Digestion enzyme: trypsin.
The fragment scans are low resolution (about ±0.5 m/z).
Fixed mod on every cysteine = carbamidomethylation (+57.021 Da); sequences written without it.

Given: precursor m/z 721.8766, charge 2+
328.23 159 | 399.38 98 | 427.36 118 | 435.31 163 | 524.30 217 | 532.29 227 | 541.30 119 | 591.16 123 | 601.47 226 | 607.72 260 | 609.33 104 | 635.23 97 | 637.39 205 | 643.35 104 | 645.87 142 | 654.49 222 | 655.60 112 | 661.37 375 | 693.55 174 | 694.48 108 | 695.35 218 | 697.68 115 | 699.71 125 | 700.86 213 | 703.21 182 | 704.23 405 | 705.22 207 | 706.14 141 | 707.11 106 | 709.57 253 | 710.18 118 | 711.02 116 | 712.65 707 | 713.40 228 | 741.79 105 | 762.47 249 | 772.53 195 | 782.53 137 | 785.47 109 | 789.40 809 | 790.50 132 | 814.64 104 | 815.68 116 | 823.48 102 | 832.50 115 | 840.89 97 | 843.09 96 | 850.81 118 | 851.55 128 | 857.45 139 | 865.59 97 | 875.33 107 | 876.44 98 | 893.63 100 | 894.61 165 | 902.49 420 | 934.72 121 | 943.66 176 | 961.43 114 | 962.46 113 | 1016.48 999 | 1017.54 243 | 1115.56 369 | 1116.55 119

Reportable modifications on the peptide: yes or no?
No reportable modification.

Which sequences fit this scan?
1. LDVVNLQEELDR - 99%

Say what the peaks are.
1016.48 (y8), 789.40 (y6), 712.65 (prec-H2O++), 902.49 (y7), 661.37 (y5), 1115.56 (y9), 1017.54 (y8 isotope), 532.29 (y4), 654.49 (b6), 524.30 (b5-NH3), 637.39 (b6-NH3), 328.23 (b3), 782.53 (b7), 790.50 (y6 isotope), 541.30 (b5), 1116.55 (y9 isotope), 427.36 (b4), 655.60 (b6 isotope), 643.35 (y5-H2O), 399.38 (a4)